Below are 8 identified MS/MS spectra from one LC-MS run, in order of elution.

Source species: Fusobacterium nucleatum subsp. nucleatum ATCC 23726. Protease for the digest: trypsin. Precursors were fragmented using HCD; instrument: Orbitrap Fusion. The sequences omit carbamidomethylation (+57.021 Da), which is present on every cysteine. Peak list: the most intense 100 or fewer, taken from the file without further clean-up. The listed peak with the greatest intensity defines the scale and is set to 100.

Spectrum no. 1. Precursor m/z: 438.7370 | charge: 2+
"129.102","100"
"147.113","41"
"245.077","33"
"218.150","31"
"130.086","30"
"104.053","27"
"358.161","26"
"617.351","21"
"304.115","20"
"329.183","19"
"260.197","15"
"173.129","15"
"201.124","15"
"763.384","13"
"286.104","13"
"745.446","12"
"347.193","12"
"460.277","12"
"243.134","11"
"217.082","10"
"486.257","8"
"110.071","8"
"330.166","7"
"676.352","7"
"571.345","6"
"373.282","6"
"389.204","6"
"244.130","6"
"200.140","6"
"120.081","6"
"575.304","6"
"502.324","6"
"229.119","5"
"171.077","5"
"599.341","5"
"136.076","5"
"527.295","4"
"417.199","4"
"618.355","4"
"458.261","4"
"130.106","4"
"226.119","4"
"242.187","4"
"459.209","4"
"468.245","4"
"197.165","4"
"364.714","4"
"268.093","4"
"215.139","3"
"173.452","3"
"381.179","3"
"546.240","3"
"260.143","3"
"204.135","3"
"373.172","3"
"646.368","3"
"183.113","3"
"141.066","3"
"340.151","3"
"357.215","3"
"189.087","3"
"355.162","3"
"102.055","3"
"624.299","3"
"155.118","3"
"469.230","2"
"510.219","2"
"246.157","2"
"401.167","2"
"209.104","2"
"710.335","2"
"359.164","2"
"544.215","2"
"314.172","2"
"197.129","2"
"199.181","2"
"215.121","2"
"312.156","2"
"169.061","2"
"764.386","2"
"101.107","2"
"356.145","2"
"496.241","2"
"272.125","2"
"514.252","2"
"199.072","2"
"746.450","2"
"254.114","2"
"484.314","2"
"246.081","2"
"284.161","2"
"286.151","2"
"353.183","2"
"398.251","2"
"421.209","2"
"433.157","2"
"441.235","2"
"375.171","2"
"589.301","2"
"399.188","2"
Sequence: ISTDIEAK (very strong, 99%)
Fragment ions: K immonium 101.107, E immonium 102.055, y1-H2O 129.102, y1-NH3 130.086, y1-H2O+i 130.106, y1 147.113, a2 173.129, b2-H2O 183.113, y2-H2O 200.140, b2 201.124, y2 218.150, b3-H2O 284.161, STD-H2O internal 286.104, STD internal 304.115, IEA internal 314.172, y3-H2O 329.183, y3-NH3 330.166, DIE-H2O internal 340.151, y3 347.193, DIE internal 358.161, DIE internal+i 359.164, a4 389.204, b4-H2O 399.188, b4 417.199, TDIE internal 459.209, y4 460.277, y5 575.304, y6 676.352, y7 763.384, y7+i 764.386
Apparently also in the isolation window: MKDELLK (2+), giving b2 260.143, y2 260.197, y3 373.282, b3 375.171, y4 502.324, y5 617.351, y6 745.446

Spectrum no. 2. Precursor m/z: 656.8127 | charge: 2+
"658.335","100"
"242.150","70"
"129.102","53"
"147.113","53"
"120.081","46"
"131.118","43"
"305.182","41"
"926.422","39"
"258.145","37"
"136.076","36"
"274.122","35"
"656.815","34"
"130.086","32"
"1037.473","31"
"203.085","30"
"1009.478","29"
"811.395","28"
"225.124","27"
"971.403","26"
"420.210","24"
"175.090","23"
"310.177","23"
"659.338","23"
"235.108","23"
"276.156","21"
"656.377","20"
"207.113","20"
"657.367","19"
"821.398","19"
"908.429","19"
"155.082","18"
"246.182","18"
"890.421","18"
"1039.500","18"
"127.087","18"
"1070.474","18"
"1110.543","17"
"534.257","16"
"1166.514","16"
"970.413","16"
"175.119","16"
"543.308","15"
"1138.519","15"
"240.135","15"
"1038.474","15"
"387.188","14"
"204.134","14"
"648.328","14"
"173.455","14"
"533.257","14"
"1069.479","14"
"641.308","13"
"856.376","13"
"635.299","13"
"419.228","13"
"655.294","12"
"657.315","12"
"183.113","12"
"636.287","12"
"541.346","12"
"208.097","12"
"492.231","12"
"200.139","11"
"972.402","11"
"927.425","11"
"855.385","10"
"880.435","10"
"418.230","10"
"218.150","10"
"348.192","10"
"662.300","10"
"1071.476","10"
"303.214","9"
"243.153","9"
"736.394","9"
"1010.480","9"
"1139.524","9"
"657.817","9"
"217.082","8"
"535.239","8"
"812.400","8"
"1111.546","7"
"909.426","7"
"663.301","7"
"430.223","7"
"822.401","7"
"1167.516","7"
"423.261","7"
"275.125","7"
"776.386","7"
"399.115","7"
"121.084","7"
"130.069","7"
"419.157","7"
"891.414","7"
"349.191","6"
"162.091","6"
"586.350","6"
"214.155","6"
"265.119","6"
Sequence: RMAALDYSEEK (very strong, 99%)
Fragment ions: y1-H2O 129.102, y1-NH3 130.086, Y immonium 136.076, y1 147.113, y2-H2O 258.145, MAA internal 274.122, MAA internal+i 275.125, y2 276.156, y3-H2O 387.188, b4 430.223, y4 492.231, b5 543.308, b6-NH3 641.308, prec²⁺ 656.815, prec²⁺+i 657.315, prec²⁺+2i 657.817, b7 821.398, b7+i 822.401, a8 880.435, b8-H2O 890.421, b8 908.429, b8+i 909.426, a9 1009.478, a9+i 1010.480, b9 1037.473, b9+i 1038.474, y10-H2O 1138.519, y10-H2O+i 1139.524, b10 1166.514, b10+i 1167.516

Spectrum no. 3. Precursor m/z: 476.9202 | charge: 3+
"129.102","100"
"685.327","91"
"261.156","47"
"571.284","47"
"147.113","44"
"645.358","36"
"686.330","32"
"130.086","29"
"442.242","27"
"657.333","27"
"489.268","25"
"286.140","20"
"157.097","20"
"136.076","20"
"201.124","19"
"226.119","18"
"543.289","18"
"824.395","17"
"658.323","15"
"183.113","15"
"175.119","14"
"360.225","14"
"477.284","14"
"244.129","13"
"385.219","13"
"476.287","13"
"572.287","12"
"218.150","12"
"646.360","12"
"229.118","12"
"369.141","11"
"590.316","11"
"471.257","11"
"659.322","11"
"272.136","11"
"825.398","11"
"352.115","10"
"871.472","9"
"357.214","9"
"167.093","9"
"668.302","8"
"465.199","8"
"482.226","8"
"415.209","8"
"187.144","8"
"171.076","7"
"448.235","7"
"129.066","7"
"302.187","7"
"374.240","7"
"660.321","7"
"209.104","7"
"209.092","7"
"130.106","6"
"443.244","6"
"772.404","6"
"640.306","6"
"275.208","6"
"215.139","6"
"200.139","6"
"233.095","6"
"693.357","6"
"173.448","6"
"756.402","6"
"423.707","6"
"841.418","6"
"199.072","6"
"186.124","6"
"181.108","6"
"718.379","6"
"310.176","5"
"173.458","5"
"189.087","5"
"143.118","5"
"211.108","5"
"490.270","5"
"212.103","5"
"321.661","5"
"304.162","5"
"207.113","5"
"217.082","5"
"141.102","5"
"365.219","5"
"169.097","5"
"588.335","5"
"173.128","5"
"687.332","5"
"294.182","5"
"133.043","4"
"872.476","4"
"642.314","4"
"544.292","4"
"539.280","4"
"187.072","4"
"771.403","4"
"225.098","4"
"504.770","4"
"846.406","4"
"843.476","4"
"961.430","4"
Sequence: RDLGENVGVEVNK (very strong, 99%)
Fragment ions: y1-H2O 129.102, y1-NH3 130.086, y1-H2O+i 130.106, y1 147.113, VG internal 157.097, GE internal 187.072, DL-CO internal 201.124, DL internal 229.118, y2-NH3 244.129, y2 261.156, b2 272.136, DLG internal 286.140, y3 360.225, b3 385.219, b4 442.242, b4+i 443.244, y4-H2O 471.257, y4 489.268, y4+i 490.270, a5 543.289, a5+i 544.292, b5 571.284, b5+i 572.287, y5 588.335, y6 645.358, y6+i 646.360, a6 657.333, b6-NH3 668.302, b6 685.327, b6+i 686.330, b6+2i 687.332, b8-NH3 824.395, b8-NH3+i 825.398, b8 841.418

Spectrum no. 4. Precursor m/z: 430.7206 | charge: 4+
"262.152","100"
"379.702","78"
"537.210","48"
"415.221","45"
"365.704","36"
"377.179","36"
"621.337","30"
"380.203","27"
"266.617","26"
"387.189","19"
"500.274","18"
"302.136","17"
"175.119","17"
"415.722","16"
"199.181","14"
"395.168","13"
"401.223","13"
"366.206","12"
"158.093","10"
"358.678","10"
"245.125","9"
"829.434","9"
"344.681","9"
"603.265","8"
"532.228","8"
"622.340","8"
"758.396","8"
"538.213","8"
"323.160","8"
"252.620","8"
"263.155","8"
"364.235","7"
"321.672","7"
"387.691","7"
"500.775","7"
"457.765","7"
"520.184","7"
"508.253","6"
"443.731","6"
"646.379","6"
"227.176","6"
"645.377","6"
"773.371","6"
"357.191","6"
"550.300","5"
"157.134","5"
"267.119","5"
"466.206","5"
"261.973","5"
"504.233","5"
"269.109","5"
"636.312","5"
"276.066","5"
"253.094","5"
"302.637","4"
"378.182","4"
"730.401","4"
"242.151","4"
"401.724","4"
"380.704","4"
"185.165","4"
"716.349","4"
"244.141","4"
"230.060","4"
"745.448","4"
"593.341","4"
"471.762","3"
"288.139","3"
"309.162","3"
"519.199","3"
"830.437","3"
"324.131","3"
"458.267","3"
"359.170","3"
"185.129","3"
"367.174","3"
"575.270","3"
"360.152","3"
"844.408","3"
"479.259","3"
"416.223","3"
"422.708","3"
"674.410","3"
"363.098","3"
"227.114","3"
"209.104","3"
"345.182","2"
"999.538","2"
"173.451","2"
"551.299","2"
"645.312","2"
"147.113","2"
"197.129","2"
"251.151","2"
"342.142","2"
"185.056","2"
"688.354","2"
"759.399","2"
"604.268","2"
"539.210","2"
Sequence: ILHDAAHAIGAICDSR (very strong, 99%)
Fragment ions: AI-CO internal 157.134, y1-NH3 158.093, y1 175.119, AI internal 185.129, a2 199.181, AH internal 209.104, b2 227.176, AIG internal 242.151, y2-H2O 244.141, y2-NH3 245.125, LH internal 251.151, HD internal 253.094, y2 262.152, y2+i 263.155, y4²⁺ 269.109, CD internal 276.066, HDA internal 324.131, y3-H2O 359.170, y3-NH3 360.152, CDS internal 363.098, b3 364.235, y3 377.179, y3+i 378.182, b7²⁺ 379.702, b7²⁺+i 380.203, b7²⁺+2i 380.704, HDAA internal 395.168, b8²⁺ 415.221, b8²⁺+i 415.722, b8²⁺+2i 416.223, b9²⁺ 471.762, b4 479.259, b10²⁺ 500.274, b10²⁺+i 500.775, y4-H2O 519.199, y4-NH3 520.184, y4 537.210, y4+i 538.213, b5 550.300, b5+i 551.299, a6 593.341, b6 621.337, b6+i 622.340, a7 730.401, b7 758.396, b7+i 759.399, b8 829.434, b8+i 830.437, b10 999.538

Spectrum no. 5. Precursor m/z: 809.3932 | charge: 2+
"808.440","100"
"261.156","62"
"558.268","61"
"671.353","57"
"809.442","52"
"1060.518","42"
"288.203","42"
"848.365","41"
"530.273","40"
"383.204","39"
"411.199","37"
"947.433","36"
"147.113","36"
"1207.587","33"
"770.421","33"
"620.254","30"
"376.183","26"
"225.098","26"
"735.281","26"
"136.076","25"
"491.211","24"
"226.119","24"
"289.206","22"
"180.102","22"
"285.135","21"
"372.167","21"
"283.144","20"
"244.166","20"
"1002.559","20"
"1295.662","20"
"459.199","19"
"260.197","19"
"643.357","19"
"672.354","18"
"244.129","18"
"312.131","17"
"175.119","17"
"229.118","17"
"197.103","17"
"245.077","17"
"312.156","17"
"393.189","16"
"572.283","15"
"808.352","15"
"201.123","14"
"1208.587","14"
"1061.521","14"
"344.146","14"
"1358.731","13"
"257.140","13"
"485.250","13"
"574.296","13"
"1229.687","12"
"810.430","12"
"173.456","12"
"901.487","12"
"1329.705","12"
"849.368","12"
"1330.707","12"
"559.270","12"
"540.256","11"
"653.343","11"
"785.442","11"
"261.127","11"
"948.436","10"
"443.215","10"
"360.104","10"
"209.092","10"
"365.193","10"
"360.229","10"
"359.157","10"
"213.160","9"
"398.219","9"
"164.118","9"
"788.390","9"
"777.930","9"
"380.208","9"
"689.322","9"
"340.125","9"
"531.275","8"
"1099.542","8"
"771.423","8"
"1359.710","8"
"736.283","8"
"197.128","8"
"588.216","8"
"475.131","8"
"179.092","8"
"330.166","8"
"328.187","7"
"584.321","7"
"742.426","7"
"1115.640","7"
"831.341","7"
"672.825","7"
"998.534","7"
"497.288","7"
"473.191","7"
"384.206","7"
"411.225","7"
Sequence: VSSHFLVLDEDDNK (very strong, 99%)
Fragment ions: y1 147.113, SH-CO internal 197.103, LD-CO internal 201.123, LV internal 213.160, SH internal 225.098, LD internal 229.118, y2-NH3 244.129, DE internal 245.077, HF-CO internal 257.140, y2 261.156, HF internal 285.135, SSH internal 312.131, VLD internal 328.187, y3-NH3 359.157, DED internal 360.104, FLV internal 360.229, SHF internal 372.167, y3 376.183, a4 383.204, a4+i 384.206, b4-H2O 393.189, HFL internal 398.219, b4 411.199, SSHF internal 459.199, LDED internal 473.191, DEDD internal 475.131, SHFL internal 485.250, y4 491.211, HFLV internal 497.288, a5 530.273, a5+i 531.275, b5-H2O 540.256, b5 558.268, b5+i 559.270, y5 620.254, a6 643.357, b6-H2O 653.343, b6 671.353, b6+i 672.354, y11²⁺ 672.825, y6 735.281, y6+i 736.283, a7 742.426, b7 770.421, b7+i 771.423, y7-NH3 831.341, y7 848.365, y7+i 849.368, y8 947.433, y8+i 948.436, b9 998.534, y9 1060.518, y9+i 1061.521, y10 1207.587, y10+i 1208.587
Apparently also in the isolation window: IM(ox)ENLTQIREDIK (2+), giving y2 260.197, b2 261.127, y8 1002.559, y9 1115.640, y10 1229.687, y11 1358.731

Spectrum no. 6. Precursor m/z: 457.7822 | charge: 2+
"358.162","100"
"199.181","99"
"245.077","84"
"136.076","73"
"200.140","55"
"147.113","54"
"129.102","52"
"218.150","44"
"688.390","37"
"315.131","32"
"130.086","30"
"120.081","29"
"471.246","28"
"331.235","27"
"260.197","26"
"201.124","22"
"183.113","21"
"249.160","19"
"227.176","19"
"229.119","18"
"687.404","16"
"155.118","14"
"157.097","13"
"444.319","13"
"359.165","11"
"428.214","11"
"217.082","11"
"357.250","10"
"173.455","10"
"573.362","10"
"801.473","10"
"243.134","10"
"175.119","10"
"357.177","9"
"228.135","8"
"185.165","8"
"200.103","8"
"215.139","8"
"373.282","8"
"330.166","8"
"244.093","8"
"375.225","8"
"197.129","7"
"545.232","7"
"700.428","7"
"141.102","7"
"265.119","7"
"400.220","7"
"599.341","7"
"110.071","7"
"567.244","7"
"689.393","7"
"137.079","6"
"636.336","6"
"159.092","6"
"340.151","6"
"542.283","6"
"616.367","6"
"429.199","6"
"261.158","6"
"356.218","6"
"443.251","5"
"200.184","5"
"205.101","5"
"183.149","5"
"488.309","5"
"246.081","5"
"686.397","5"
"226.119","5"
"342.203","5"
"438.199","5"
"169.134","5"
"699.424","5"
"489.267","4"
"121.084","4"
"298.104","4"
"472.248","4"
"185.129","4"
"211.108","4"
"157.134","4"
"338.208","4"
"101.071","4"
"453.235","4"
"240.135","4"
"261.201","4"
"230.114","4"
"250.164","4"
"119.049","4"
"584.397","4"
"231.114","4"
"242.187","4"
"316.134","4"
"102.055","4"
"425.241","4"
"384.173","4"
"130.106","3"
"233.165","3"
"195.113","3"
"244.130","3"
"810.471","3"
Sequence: LIDELLAK (very strong, 99%)
Fragment ions: E immonium 102.055, y1-H2O 129.102, y1-NH3 130.086, y1-H2O+i 130.106, y1 147.113, a2 199.181, y2-H2O 200.140, a2+i 200.184, y2-NH3 201.124, y2 218.150, b2 227.176, y3 331.235, ELL-H2O internal 338.208, IDE-H2O internal 340.151, b3 342.203, ELL internal 356.218, IDE internal 358.162, IDE internal+i 359.165, a4 443.251, y4 444.319, b4-H2O 453.235, b4 471.246, b4+i 472.248, y5 573.362, y6 688.390, y6+i 689.393, y7 801.473

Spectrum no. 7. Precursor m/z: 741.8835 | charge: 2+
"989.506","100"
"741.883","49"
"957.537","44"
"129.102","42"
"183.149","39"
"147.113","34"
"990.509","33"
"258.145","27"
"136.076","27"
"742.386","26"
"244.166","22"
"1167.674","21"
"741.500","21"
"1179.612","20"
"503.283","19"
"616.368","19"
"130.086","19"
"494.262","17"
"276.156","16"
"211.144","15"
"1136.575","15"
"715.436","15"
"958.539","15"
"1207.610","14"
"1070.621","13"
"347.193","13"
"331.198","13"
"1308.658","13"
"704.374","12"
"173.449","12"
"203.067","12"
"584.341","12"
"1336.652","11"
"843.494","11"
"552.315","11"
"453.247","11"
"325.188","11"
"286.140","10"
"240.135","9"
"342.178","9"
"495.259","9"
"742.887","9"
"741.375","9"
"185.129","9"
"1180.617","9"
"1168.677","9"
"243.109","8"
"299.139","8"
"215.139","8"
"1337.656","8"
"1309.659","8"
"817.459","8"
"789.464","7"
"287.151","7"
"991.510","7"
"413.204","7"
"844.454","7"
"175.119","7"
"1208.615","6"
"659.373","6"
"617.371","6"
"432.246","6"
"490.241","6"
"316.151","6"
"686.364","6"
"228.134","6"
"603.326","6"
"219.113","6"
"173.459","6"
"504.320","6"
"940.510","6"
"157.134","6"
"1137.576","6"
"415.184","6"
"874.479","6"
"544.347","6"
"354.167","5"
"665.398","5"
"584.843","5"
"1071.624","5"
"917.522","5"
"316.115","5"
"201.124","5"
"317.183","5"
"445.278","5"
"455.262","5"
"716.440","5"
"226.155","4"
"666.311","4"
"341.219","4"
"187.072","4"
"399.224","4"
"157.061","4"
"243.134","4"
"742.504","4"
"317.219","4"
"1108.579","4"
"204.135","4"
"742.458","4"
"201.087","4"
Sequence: FRGELTLGDFAEK (very strong, 99%)
Fragment ions: y1-H2O 129.102, y1-NH3 130.086, y1 147.113, y2-H2O 258.145, y2 276.156, LGD internal 286.140, b2-NH3 287.151, y3 347.193, b4 490.241, y4 494.262, b9²⁺ 495.259, b5 603.326, y6 666.311, b6-H2O 686.364, b6 704.374, prec²⁺ 741.883, prec²⁺+i 742.386, prec²⁺+2i 742.887, a7 789.464, b7 817.459, b8 874.479, b9 989.506, b9+i 990.509, b9+2i 991.510, a10 1108.579, b10 1136.575, b10+i 1137.576, a11 1179.612, a11+i 1180.617, b11 1207.610, b11+i 1208.615, a12 1308.658, a12+i 1309.659, b12 1336.652, b12+i 1337.656
Apparently also in the isolation window: SDLPINQVIATSPK (2+), giving b2 203.067, y2 244.166, b3 316.151, y3 331.198, b4 413.204, y4 432.246, y5 503.283, y6 616.368, y7 715.436, y8 843.494, y9 957.537, y10 1070.621, y11 1167.674

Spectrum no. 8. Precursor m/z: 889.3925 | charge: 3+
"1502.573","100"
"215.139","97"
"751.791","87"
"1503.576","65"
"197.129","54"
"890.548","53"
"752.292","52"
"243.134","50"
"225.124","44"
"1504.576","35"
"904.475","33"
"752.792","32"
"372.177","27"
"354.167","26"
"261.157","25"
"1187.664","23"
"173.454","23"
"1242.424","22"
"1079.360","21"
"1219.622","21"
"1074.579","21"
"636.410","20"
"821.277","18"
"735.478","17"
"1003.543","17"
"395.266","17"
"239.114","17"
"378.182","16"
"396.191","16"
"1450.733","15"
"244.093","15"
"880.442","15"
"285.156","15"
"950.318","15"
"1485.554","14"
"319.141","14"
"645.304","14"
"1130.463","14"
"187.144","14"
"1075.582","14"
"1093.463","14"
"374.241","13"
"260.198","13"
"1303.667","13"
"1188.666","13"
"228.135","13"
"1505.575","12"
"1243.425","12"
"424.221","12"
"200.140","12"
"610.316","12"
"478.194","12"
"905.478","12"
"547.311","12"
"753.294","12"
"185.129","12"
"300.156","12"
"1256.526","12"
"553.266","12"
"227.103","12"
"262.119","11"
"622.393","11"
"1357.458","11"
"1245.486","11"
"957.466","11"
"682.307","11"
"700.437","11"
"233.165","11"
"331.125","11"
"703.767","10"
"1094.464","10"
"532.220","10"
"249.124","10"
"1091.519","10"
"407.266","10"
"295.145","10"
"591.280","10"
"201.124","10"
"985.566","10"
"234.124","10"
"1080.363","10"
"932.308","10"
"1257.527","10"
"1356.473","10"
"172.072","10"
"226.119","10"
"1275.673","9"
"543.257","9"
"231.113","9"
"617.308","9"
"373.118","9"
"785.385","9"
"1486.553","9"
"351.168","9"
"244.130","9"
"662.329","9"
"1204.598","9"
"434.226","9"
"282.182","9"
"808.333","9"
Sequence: ELELGNFFTIPCDCCKEEYNK (very strong, 99%)
Fragment ions: a2 215.139, b2-H2O 225.124, b2 243.134, y2-NH3 244.130, y2 261.157, LGN internal 285.156, ELG internal 300.156, GNF internal 319.141, b3-H2O 354.167, b3 372.177, PCD internal 373.118, FFT-H2O internal 378.182, FFT internal 396.191, y3 424.221, y4 553.266, y5 682.307, y11²⁺ 751.791, y11²⁺+i 752.292, y11²⁺+2i 752.792, y11²⁺+3i 753.294, b7-H2O 785.385, y12²⁺ 808.333, PCDCCK internal 821.277, y8 1130.463, y9 1245.486, y11-NH3 1485.554, y11-NH3+i 1486.553, y11 1502.573, y11+i 1503.576, y11+2i 1504.576, y11+3i 1505.575